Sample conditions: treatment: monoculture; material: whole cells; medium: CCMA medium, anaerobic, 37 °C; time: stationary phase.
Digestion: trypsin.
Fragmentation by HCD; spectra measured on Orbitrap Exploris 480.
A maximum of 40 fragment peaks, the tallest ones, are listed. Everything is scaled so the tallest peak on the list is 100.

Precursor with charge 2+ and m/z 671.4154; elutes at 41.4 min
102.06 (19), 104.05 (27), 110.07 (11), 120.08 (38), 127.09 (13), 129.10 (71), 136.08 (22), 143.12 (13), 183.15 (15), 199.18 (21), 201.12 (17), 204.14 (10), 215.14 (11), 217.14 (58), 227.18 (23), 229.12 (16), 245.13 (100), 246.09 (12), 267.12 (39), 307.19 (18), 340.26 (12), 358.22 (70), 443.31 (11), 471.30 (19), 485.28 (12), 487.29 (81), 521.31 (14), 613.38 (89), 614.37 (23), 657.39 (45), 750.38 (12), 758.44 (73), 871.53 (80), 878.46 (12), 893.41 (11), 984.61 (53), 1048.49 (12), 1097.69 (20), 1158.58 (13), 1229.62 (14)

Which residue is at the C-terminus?
It is lysine (K).

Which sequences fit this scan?
MLIILTGLPSVGK
Reliability: 99%

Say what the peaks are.
- M immonium, 104.05
- y1-H2O, 129.10
- int LI-CO, 199.18
- y2, 204.14
- int LT, 215.14
- a2, 217.14
- int LI, 227.18
- b2, 245.13
- int LII, 340.26
- b3, 358.22
- a4, 443.31
- b4, 471.30
- y5, 487.29
- y7, 657.39
- y8, 758.44
- y9, 871.53
- y10, 984.61
- y11, 1097.69